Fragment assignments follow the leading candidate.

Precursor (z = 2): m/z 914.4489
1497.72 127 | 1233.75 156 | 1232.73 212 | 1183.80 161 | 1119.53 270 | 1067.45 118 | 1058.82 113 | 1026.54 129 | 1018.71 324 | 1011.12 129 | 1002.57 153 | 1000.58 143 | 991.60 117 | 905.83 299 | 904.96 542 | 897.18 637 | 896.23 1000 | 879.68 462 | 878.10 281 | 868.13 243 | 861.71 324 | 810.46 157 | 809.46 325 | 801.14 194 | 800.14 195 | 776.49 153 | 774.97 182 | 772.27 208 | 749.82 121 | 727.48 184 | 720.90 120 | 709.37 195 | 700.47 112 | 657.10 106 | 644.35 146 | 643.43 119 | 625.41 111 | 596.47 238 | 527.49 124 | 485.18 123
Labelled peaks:
1018.71 → y9
1119.53 → y10
1232.73 → y11
1497.72 → y13
749.82 → y13^2
596.47 → b4
709.37 → b5
1026.54 → b8
1000.58 → y9-H2O
904.96 → precursor-H2O^2
1233.75 → y11 iso1
Candidates, best first:
1) (cam)-C(cam)IHQLTTDLQDEVAK (unlikely)

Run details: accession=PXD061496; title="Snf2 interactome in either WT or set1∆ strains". Material from Saccharomyces cerevisiae was analysed. The digest was prepared with trypsin. Measurements were performed with Orbitrap Fusion as the instrument. The fragment scans are low resolution (about ±0.5 m/z).